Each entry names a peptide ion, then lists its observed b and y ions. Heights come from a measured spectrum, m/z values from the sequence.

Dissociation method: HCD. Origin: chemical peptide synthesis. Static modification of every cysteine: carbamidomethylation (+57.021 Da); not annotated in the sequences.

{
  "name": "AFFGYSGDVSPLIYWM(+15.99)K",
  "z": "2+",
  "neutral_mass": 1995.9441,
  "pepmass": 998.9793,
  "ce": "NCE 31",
  "Mz": [147.113, 219.113, 294.148, 366.181, 423.203, 480.228, 643.291, 756.375, 966.512, 1053.544, 1152.612, 1267.639, 1324.661, 1411.693, 1631.777],
  "RelativeIntensity": [9, 65, 45, 10, 32, 59, 100, 24, 60, 43, 29, 12, 21, 29, 12],
  "label": ["y1", "b2", "y2", "b3", "b4", "y3", "y4", "y5", "y7", "y8", "y9", "y10", "y11", "y12", "y14"]
}

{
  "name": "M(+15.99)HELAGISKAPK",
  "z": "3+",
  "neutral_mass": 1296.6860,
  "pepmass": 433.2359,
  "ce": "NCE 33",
  "Mz": [147.113, 244.166, 264.118, 265.668, 285.102, 315.203, 322.211, 350.721, 386.240, 414.144, 443.298, 507.303, 527.228, 527.771, 530.330, 575.833, 598.265, 643.414, 655.287, 700.435, 768.371, 771.472, 855.403],
  "RelativeIntensity": [29, 82, 3, 22, 33, 41, 7, 9, 12, 45, 11, 4, 38, 4, 100, 8, 14, 9, 60, 21, 9, 11, 3],
  "label": ["y1", "y2", "b4 2+", "y5 2+", "b2", "y3", "y6 2+", "y7 2+", "y8 2+", "b3", "y4", "y10 2+", "b4", "b10 2+", "y5", "y11 2+", "b5", "y6", "b6", "y7", "b7", "y8", "b8"]
}

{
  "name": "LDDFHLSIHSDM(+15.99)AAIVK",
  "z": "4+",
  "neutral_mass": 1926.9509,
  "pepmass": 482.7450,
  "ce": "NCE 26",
  "Mz": [147.113, 229.118, 246.181, 314.640, 344.145, 359.265, 360.182, 382.205, 425.721, 427.535, 430.302, 476.547, 479.922, 494.250, 501.340, 528.945, 539.769, 550.792, 567.287, 594.308, 594.622, 605.630, 628.273, 640.799, 648.375, 650.850, 714.317, 719.380, 749.835, 763.402, 785.354, 792.914, 828.389, 850.427, 850.434],
  "RelativeIntensity": [9, 5, 5, 2, 1, 1, 1, 1, 2, 1, 1, 1, 7, 4, 2, 14, 1, 1, 21, 8, 1, 100, 3, 1, 2, 11, 3, 6, 4, 2, 8, 1, 1, 6, 6],
  "label": ["y1", "b2", "y2", "b5 2+", "b3", "y3", "b9 3+", "y7 2+", "y8 2+", "b11 3+", "y4", "b12 3+", "y13 3+", "y9 2+", "y5", "y14 3+", "b9 2+", "y10 2+", "y15 3+", "y11 2+", "b16 3+", "y16 3+", "b5", "b11 2+", "y6", "y12 2+", "b12 2+", "y13 2+", "b13 2+", "y7", "b14 2+", "y14 2+", "b7", "y15 2+", "y8"]
}

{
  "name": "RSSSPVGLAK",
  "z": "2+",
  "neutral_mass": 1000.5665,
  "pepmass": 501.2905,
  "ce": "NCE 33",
  "Mz": [147.113, 218.150, 244.140, 244.166, 258.132, 331.234, 336.177, 388.255, 418.204, 584.377, 614.326, 671.347, 784.431, 855.468],
  "RelativeIntensity": [81, 57, 6, 16, 15, 7, 20, 14, 13, 9, 25, 100, 61, 49],
  "label": ["y1", "y2", "b2", "y5 2+", "b5 2+", "y3", "b7 2+", "y4", "b4", "y6", "b6", "b7", "b8", "b9"]
}

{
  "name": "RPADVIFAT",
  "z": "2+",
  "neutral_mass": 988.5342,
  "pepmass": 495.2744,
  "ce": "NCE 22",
  "Mz": [120.066, 191.103, 254.161, 270.150, 325.198, 326.692, 338.171, 400.227, 435.745, 440.225, 451.255, 539.294, 652.378, 799.446, 870.483],
  "RelativeIntensity": [33, 37, 1, 1, 1, 11, 12, 64, 66, 3, 1, 13, 100, 99, 47],
  "label": ["y1", "y2", "b2", "b5 2+", "b3", "b6 2+", "y3", "b7 2+", "b8 2+", "b4", "y4", "b5", "b6", "b7", "b8"]
}

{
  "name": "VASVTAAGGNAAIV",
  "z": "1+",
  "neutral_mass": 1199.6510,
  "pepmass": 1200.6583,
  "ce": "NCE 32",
  "Mz": [171.113, 231.170, 258.145, 357.213, 458.261, 529.298, 600.335, 657.357, 714.378, 828.421, 899.458, 970.495],
  "RelativeIntensity": [19, 8, 34, 10, 26, 35, 29, 8, 17, 26, 100, 14],
  "label": ["b2", "y2", "b3", "b4", "b5", "b6", "b7", "b8", "b9", "b10", "b11", "b12"]
}

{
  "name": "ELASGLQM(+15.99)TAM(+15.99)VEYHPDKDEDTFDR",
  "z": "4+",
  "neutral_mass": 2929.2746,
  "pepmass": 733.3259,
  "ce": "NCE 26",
  "Mz": [175.119, 243.134, 314.171, 513.223, 513.230, 538.262, 571.309, 619.270, 638.272, 661.951, 687.800, 695.634, 744.646, 760.005, 769.331, 782.332, 787.332, 825.026, 833.853, 844.034, 873.044, 883.387, 896.723, 956.905, 992.423, 1025.453, 1042.947, 1116.465, 1237.533],
  "RelativeIntensity": [11, 40, 7, 6, 6, 9, 7, 53, 10, 25, 19, 48, 73, 18, 33, 11, 100, 27, 40, 55, 78, 52, 69, 83, 61, 8, 77, 63, 23],
  "label": ["y1", "b2", "b3", "y12 3+", "y8 2+", "y4", "b6", "y10 2+", "y15 3+", "y16 3+", "y11 2+", "y17 3+", "y18 3+", "b20 3+", "y12 2+", "y6", "y19 3+", "y20 3+", "y13 2+", "y21 3+", "y22 3+", "y14 2+", "y23 3+", "y15 2+", "y16 2+", "y8", "y17 2+", "y18 2+", "y10"]
}

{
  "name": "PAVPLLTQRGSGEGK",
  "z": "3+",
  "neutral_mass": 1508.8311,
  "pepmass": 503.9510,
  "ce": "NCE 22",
  "Mz": [147.113, 169.097, 204.134, 268.166, 365.218, 409.709, 460.233, 516.775, 534.252, 573.317, 591.386, 621.844, 653.859, 671.378, 682.370, 690.353, 706.896, 919.459, 1032.543],
  "RelativeIntensity": [1, 22, 4, 22, 1, 1, 1, 1, 1, 2, 1, 100, 4, 22, 1, 1, 13, 1, 1],
  "label": ["y1", "b2", "y2", "b3", "b4", "y8 2+", "y9 2+", "y10 2+", "y6", "y11 2+", "b6", "y12 2+", "b13 2+", "y13 2+", "b14 2+", "y7", "y14 2+", "y9", "y10"]
}

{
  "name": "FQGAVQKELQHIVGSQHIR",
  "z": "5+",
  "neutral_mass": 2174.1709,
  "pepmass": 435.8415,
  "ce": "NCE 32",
  "Mz": [175.119, 213.135, 276.134, 288.203, 320.680, 333.156, 349.191, 349.533, 380.211, 392.220, 398.725, 404.193, 422.891, 425.262, 429.914, 455.267, 472.928, 515.627, 523.796, 553.320, 558.313, 587.826, 591.336, 634.022, 640.353, 697.374, 708.889, 772.936, 796.442, 909.526, 1046.585],
  "RelativeIntensity": [38, 33, 30, 58, 11, 15, 39, 28, 2, 5, 70, 10, 3, 74, 9, 22, 7, 26, 38, 37, 11, 5, 11, 4, 17, 100, 13, 10, 86, 16, 3],
  "label": ["y1", "y3 2+", "b2", "y2", "y5 2+", "b3", "y6 2+", "y9 3+", "b7 2+", "y10 3+", "y7 2+", "b4", "b11 3+", "y3", "y11 3+", "y8 2+", "y12 3+", "y13 3+", "y9 2+", "y4", "y14 3+", "y10 2+", "y15 3+", "y17 3+", "y5", "y6", "y12 2+", "y13 2+", "y7", "y8", "y9"]
}

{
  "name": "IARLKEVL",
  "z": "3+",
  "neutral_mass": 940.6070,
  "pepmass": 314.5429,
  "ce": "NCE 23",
  "Mz": [132.102, 185.128, 231.170, 291.708, 341.230, 356.229, 360.213, 379.250, 405.763, 414.769, 454.314, 488.308, 582.409, 601.392, 711.451],
  "RelativeIntensity": [10, 1, 3, 1, 2, 6, 1, 3, 15, 100, 1, 1, 3, 1, 4],
  "label": ["y1", "b2", "y2", "b5 2+", "b3", "b6 2+", "y3", "y6 2+", "b7 2+", "y7 2+", "b4", "y4", "b5", "y5", "b6"]
}

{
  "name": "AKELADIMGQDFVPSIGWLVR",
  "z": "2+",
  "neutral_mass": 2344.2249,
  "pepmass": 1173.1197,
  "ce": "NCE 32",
  "Mz": [175.119, 200.139, 274.187, 329.182, 387.271, 442.266, 513.303, 628.330, 630.372, 741.414, 743.456, 830.488, 872.455, 927.541, 929.476, 1026.609, 1057.535, 1173.678, 1288.705, 1319.630, 1416.763, 1418.698, 1473.785, 1604.825, 1715.867, 1717.909, 1832.936],
  "RelativeIntensity": [9, 7, 4, 7, 6, 12, 8, 21, 17, 17, 2, 5, 13, 100, 3, 12, 5, 30, 21, 5, 13, 14, 53, 53, 2, 20, 17],
  "label": ["y1", "b2", "y2", "b3", "y3", "b4", "b5", "b6", "y5", "b7", "y6", "y7", "b8", "y8", "b9", "y9", "b10", "y10", "y11", "b12", "y12", "b13", "y13", "y14", "b16", "y15", "y16"]
}